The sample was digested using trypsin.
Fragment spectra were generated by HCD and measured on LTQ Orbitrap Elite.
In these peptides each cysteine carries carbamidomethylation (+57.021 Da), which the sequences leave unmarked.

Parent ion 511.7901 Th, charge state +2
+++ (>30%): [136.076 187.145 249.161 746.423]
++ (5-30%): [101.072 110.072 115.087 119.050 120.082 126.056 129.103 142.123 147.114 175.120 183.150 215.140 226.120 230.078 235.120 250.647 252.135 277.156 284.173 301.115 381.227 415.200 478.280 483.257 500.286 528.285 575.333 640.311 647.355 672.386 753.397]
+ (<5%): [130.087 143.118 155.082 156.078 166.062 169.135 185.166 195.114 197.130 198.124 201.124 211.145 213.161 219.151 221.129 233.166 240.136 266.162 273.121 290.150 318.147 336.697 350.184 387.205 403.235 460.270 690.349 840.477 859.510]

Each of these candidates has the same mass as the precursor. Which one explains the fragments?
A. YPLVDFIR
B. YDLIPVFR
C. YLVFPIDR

It is C, YLVFPIDR.

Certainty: 0.99
Peaks accounted for:
175.120,y1
290.150,y2
403.235,y3
500.286,y4
250.647,y4^2+
647.355,y5
746.423,y6
859.510,y7
277.156,b2
273.121,y2-17
483.257,y4-17
249.161,a2
183.150,int PI-28
185.166,int LV-28
211.145,int PI
213.161,int LV
120.082,F immonium
136.076,Y immonium